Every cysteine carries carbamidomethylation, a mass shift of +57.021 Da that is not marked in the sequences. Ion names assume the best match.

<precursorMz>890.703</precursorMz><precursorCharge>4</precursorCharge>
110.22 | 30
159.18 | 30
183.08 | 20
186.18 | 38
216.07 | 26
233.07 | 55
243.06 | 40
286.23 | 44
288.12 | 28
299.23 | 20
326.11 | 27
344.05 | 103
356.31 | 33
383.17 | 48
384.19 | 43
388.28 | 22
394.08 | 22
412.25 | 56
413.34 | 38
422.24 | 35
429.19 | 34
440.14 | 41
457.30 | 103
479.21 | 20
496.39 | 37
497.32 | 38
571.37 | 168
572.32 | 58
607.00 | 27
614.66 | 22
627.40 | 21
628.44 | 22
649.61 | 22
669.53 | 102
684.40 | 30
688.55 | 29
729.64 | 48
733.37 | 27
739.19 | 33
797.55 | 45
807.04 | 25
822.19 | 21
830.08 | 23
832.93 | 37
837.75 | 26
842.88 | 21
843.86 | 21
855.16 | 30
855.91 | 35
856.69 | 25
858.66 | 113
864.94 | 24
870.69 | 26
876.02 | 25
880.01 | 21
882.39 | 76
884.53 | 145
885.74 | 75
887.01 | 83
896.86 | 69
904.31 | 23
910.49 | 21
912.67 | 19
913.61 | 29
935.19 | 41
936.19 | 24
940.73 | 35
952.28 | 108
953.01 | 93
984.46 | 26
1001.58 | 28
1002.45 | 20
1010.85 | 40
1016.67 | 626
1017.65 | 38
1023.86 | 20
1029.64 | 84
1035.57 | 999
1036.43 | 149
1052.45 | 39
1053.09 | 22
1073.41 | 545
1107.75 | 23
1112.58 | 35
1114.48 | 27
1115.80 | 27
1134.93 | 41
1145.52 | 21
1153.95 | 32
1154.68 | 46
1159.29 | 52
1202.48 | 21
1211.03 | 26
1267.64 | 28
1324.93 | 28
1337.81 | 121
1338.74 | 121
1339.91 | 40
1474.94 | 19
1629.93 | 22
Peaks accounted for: {"288.12": "y2", "571.37": "y5", "684.40": "y6", "797.55": "y7", "912.67": "y8", "1112.58": "y10", "1337.81": "y13", "669.53": "y13 2+", "1474.94": "y14", "952.28": "y18 2+", "1016.67": "y19 2+", "1035.57": "y29 3+", "159.18": "b2", "216.07": "b3", "344.05": "b4", "457.30": "b5", "496.39": "b6-H2O", "497.32": "b6-NH3", "110.22": "immonium H", "572.32": "y5 iso1", "1338.74": "y13 iso1"}
Proposed sequence: TGGQLGPFDDRTPDAEPIAFHPGASIDLLPGELR (near certain, 99%)
Modified residues: none | Share of listed intensity explained: 45% | Bond coverage: 14 of 33 | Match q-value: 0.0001 | Protein: Alpha-1,4-glucan:maltose-1-phosphate maltosyltransferase (glgE, A0A1S1P9N9) | Residues: 425-458 | Taxon: Methylorubrum extorquens | Precursor neutral mass: 3558.783 Da | Residues whose order the peaks leave open: T1-G2, G6-A15, P17-F20, P22-A24, S25-I26, P30-E32, L33-R34

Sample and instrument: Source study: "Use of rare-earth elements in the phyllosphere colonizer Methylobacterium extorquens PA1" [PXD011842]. The sample material stems from Methylorubrum extorquens PA1. Proteins were proteolysed with trypsin. For these measurements the instrument was Orbitrap Fusion and fragmentation was done by HCD. The fragment scans are low resolution (about ±0.5 m/z).